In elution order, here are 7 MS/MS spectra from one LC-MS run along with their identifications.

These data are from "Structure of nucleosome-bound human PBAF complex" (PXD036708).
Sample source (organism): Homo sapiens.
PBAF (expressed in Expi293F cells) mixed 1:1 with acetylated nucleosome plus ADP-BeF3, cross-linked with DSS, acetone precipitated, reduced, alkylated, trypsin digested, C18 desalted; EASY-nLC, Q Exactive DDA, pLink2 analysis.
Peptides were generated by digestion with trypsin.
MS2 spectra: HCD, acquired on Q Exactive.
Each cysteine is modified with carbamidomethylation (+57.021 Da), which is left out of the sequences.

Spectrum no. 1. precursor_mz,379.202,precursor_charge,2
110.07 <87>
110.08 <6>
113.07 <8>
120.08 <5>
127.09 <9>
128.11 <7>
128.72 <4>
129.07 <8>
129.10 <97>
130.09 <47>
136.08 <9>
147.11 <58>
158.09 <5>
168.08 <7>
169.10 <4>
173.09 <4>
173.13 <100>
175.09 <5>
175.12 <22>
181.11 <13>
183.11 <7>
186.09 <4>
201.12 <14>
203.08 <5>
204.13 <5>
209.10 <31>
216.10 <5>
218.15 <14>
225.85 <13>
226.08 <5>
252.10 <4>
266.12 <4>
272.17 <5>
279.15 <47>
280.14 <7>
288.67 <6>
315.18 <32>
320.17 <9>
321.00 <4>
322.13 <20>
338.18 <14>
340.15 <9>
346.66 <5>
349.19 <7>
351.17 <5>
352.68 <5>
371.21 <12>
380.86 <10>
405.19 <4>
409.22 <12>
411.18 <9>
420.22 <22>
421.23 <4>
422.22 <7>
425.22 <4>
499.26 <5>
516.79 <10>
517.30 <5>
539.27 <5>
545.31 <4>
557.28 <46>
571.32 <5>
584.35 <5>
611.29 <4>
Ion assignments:
y1 +K	147.11
y2 +A	218.15
y3 +M	349.19
y4 +A	420.22
y5 +H	557.28
y5²⁺	279.15
b2 +SI	201.12
b3 +H	338.18
b4 +A	409.22
b6 +MA	611.29
y1-H2O	129.10
y1-NH3	130.09
b2-H2O	183.11
b3-H2O	320.17
a2	173.13
AM-CO internal	175.09
HA-CO internal	181.11
AM internal	203.08
HA internal	209.10
HAMA internal	411.18
imm(H)	110.07
Putative IDs:
1. SIHAMAK	confident
Calculated monoisotopic mass: 756.3952 Da
Bonds covered: 5 of 6
Taxon: Homo sapiens

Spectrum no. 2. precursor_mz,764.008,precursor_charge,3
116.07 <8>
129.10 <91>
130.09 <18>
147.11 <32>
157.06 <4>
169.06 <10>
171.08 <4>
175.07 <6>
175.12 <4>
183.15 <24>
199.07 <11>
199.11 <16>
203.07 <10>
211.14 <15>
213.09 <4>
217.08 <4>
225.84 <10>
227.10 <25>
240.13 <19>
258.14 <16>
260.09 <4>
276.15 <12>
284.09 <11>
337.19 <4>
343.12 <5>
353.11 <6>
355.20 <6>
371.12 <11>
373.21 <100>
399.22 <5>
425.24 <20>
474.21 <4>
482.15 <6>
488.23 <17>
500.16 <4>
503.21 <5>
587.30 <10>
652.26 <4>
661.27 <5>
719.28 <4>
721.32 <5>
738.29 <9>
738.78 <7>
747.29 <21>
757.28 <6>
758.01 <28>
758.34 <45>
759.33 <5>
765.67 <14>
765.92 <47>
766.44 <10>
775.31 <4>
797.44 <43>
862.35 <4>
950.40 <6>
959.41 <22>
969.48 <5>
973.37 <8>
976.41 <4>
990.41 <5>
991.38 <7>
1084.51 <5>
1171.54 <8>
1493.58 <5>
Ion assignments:
y1 +K	147.11
y2 +E	276.15
y3 +P	373.21
y4 +D	488.23
y5 +V	587.30
y7 +PI	797.44
y7²⁺	399.22
y9 +GD	969.48
y10 +D	1084.51
y11 +S	1171.54
b7	775.31
b8 +S	862.35
b9 +E	991.38
b12²⁺ +KSD	661.27
b14 +GD	1493.58
b14²⁺	747.29
b18²⁺	959.41
y1-H2O	129.10
y1-NH3	130.09
y2-H2O	258.14
y3-H2O	355.20
b2-H2O	169.06
b3-H2O	284.09
b4-H2O	371.12
b5-H2O	500.16
b9-H2O	973.37
b12-H2O²⁺	652.26
b14-H2O²⁺	738.29
b14-NH3²⁺	738.78
b18-H2O²⁺	950.40
precursor-H2O³⁺	758.01
precursor-NH3³⁺	758.34
DS-CO internal	175.07
PI-CO internal	183.15
SE-H2O internal	199.07
PE-CO internal	199.11
DS internal	203.07
PI internal	211.14
DP internal	213.09
SE internal	217.08
PE internal	227.10
GDS internal	260.09
DPIV internal	425.24
SEKE internal	474.21
Putative IDs:
1. EGDSEKESEKSDGDPIVDPEK	confident
Calculated monoisotopic mass: 2289.0132 Da
Bonds covered: 12 of 20
Taxon: Homo sapiens

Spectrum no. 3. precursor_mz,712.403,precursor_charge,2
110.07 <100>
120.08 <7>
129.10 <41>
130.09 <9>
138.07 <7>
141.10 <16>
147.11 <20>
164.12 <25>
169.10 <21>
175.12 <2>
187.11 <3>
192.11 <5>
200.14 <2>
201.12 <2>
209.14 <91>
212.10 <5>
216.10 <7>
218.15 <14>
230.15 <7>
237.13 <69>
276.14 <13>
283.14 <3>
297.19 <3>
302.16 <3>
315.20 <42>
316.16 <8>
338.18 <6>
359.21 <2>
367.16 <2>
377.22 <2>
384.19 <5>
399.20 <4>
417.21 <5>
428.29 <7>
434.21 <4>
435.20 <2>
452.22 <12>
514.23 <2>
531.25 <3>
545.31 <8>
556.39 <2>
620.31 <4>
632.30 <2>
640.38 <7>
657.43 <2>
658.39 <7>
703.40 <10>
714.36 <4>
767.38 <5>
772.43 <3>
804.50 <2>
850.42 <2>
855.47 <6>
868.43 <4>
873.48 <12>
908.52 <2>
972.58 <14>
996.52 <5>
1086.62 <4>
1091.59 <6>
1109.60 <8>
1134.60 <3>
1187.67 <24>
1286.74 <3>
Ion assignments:
y1 +K	147.11
y2 +A	218.15
y3 +P	315.20
y4 +L	428.29
y6 +TK	657.43
y7 +F	804.50
y9 +PA	972.58
y10 +N	1086.62
y11 +T	1187.67
y12 +V	1286.74
b2 +HV	237.13
b3 +T	338.18
b4 +N	452.22
b6 +PA	620.31
b7 +F	767.38
b8 +T	868.43
b9 +K	996.52
b10 +L	1109.60
y1-H2O	129.10
y1-NH3	130.09
y2-H2O	200.14
y2-NH3	201.12
y3-H2O	297.19
b4-H2O	434.21
b4-NH3	435.20
b8-H2O	850.42
b10-H2O	1091.59
a2	209.14
precursor-H2O²⁺	703.40
PA-CO internal	141.10
PA internal	169.10
NP internal	212.10
TN internal	216.10
TK internal	230.15
NPA internal	283.14
PAF internal	316.16
FTK-H2O internal	359.21
FTK internal	377.22
TNPA internal	384.19
PAFT internal	417.21
PAFTK internal	545.31
PAFTKL internal	658.39
imm(H)	110.07
imm(F)	120.08
Putative IDs:
1. HVTNPAFTKLPAK	confident
Calculated monoisotopic mass: 1422.7983 Da
Bonds covered: 11 of 12
Taxon: Homo sapiens

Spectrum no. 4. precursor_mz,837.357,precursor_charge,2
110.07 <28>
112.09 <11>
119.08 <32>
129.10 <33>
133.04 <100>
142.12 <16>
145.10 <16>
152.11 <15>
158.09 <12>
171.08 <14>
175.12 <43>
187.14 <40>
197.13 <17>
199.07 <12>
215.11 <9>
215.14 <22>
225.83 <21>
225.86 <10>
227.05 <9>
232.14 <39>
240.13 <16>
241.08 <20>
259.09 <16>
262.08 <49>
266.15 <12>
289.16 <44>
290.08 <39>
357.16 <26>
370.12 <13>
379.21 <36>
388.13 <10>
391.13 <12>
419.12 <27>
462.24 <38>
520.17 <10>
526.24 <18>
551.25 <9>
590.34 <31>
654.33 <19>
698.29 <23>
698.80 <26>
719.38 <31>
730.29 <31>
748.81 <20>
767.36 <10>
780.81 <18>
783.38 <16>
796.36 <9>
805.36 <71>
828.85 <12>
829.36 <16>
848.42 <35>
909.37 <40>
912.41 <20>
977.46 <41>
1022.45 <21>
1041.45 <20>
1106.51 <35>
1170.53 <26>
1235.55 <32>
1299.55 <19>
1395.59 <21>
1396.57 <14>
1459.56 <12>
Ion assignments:
y1 +R	175.12
y2 +G	232.14
y3 +F	379.21
y4 +M(ox)	526.24
y5 +K	654.33
y6 +E	783.38
y7 +E	912.41
y8 +E	1041.45
y10 +EE	1299.55
y11 +C	1459.56
y11²⁺	730.29
y12²⁺ +T	780.81
b2 +LT	215.14
y1-NH3	158.09
y2-NH3	215.11
y4-CH4SO	462.24
y5-CH4SO	590.34
y6-CH4SO	719.38
y7-CH4SO	848.42
y8-CH4SO	977.46
y9-CH4SO	1106.51
y10-CH4SO	1235.55
y11-CH4SO²⁺	698.29
y12-CH4SO²⁺	748.81
b2-H2O	197.13
b3-H2O	357.16
a2	187.14
precursor-CH4SO²⁺	805.36
precursor-NH3²⁺	828.85
EEE-H2O internal	370.12
EEE internal	388.13
TCE internal	391.13
CEE internal	419.12
TCEE internal	520.17
imm(R-NH3)	112.09
imm(C(cam))	133.04
precursor-NH3²⁺ isotope	829.36
Putative IDs:
1. LTCEEEEEKM(ox)FGR	confident
Calculated monoisotopic mass: 1672.7073 Da
Bonds covered: 11 of 12
Taxon: Homo sapiens

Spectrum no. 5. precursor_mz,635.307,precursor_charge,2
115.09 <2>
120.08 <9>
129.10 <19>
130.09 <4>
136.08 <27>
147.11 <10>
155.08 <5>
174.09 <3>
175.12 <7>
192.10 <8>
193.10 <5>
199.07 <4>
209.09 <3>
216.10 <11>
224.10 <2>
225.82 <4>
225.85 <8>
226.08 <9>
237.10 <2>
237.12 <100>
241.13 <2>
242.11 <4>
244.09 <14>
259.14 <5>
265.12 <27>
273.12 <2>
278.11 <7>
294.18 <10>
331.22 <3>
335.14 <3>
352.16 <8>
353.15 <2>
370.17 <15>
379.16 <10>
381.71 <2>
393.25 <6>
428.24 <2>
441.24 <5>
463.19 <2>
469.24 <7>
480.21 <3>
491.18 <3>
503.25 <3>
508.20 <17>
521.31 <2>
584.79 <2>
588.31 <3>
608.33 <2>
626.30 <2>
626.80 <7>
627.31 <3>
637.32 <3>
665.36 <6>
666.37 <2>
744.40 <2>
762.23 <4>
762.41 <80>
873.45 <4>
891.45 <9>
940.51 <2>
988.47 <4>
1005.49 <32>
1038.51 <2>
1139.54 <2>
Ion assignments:
y1 +K	147.11
y2 +F	294.18
y3 +V	393.25
y4 +Q	521.31
y5 +S	608.33
y6 +G	665.36
y7 +P	762.41
y7²⁺	381.71
y8 +E	891.45
y9 +N	1005.49
y9²⁺	503.25
y10²⁺ +Y	584.79
b2 +TY	265.12
b3 +N	379.16
b4 +E	508.20
y1-H2O	129.10
y1-NH3	130.09
y7-H2O	744.40
y8-H2O	873.45
y9-NH3	988.47
b4-NH3	491.18
a2	237.12
a4	480.21
precursor-H2O²⁺	626.30
precursor-NH3²⁺	626.80
PG internal	155.08
SQ internal	216.10
PGS-H2O internal	224.10
NE-H2O internal	226.08
PGS internal	242.11
NE internal	244.09
GSQ internal	273.12
YN internal	278.11
PGSQ internal	370.17
PGSQV internal	469.24
imm(F)	120.08
imm(Y)	136.08
Putative IDs:
1. TYNEPGSQVFK	confident
Calculated monoisotopic mass: 1268.6037 Da
Bonds covered: 10 of 10
Taxon: Homo sapiens

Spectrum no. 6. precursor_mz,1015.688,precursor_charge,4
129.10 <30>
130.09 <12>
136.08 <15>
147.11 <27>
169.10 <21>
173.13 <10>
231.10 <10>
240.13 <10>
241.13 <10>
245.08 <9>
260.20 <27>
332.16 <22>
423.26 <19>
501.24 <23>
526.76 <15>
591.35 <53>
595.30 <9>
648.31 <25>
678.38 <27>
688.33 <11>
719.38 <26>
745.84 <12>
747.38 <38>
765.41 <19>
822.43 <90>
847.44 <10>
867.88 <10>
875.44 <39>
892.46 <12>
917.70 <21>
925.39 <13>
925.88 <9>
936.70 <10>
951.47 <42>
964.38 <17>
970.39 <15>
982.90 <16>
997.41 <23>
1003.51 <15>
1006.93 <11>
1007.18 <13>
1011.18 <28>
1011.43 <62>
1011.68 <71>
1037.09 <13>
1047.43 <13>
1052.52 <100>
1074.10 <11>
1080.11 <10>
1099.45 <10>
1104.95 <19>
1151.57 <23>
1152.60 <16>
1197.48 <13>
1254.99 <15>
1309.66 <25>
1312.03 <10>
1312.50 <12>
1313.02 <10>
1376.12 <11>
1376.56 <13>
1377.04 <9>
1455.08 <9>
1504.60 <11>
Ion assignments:
y1 +K	147.11
y2 +L	260.20
y3 +Y	423.26
y5 +PA	591.35
y6 +S	678.38
y7 +S	765.41
y8 +G	822.43
y9 +E	951.47
y10 +T	1052.52
y10²⁺	526.76
y13 +GTV	1309.66
b4	501.24
b5 +F	648.31
b6 +V	747.38
b7 +Q	875.44
b10²⁺ +KGE	595.30
b12²⁺ +AD	688.33
b13²⁺ +D	745.84
b15²⁺ +ED	867.88
b16²⁺ +D	925.39
b17²⁺ +D	982.90
b18²⁺ +E	1047.43
b19²⁺ +D	1104.95
b21²⁺ +GQ	1197.48
b22²⁺ +D	1254.99
b24³⁺ +NQ	917.70
b25³⁺ +G	936.70
b26²⁺ +T	1455.08
b26³⁺	970.39
b27²⁺ +V	1504.60
b28³⁺ +T	1037.09
b29³⁺ +E	1080.11
y1-H2O	129.10
y1-NH3	130.09
b2-NH3	241.13
a6	719.38
a7	847.44
precursor-H2O⁴⁺	1011.18
precursor-NH3⁴⁺	1011.43
PA internal	169.10
TE internal	231.10
DE internal	245.08
PAY internal	332.16
imm(Y)	136.08
precursor-NH3⁴⁺ isotope	1011.68
Putative IDs:
1. TRNEFVQKGEADDEDDDEDGQDNQGTVTEGSSPAYLK	confident
Calculated monoisotopic mass: 4058.7373 Da
Bonds covered: 26 of 36
Taxon: Homo sapiens

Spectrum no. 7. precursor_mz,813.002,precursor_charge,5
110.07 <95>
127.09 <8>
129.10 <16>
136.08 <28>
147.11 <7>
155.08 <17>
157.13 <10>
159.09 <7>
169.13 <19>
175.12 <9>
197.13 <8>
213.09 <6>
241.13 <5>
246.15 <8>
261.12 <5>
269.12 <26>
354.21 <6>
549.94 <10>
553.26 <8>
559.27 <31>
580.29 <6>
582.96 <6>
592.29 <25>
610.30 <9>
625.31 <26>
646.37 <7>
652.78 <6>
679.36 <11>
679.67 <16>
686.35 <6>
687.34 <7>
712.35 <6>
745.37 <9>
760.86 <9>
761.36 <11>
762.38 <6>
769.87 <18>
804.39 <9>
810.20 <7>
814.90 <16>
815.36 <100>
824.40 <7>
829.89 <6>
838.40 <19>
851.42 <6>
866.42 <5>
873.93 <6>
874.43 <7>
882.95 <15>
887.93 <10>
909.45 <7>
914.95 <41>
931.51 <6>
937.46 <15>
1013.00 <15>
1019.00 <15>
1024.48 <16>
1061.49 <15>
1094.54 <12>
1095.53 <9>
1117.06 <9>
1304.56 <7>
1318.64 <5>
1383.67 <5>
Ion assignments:
y1 +K	147.11
y5	646.37
y7 +WV	931.51
y10 +EEE	1318.64
y14²⁺	866.42
y15²⁺ +P	914.95
y15³⁺	610.30
y17²⁺ +PV	1013.00
y18²⁺ +Y	1094.54
b5	580.29
b6 +V	679.36
b8 +TE	909.45
b9 +D	1024.48
b14²⁺	769.87
b15²⁺ +H	838.40
b15³⁺	559.27
b16²⁺ +V	887.93
b16³⁺	592.29
b17²⁺ +V	937.46
b17³⁺	625.31
b18²⁺ +Y	1019.00
b18³⁺	679.67
b20²⁺ +PV	1117.06
y1-H2O	129.10
y15-CH4SO²⁺	882.95
b14-H2O²⁺	760.86
b14-NH3²⁺	761.36
b15-NH3²⁺	829.89
PG-CO internal	127.09
PG internal	155.08
PV-CO internal	169.13
PV internal	197.13
YP internal	261.12
PGN internal	269.12
imm(H)	110.07
imm(Y)	136.08
imm(W)	159.09
Putative IDs:
1. RHQGTVTEDKNNASHVVYPVPGNLEEEEWVRPVM(ox)K	fairly confident
Calculated monoisotopic mass: 4059.9861 Da
Bonds covered: 15 of 34
Taxon: Homo sapiens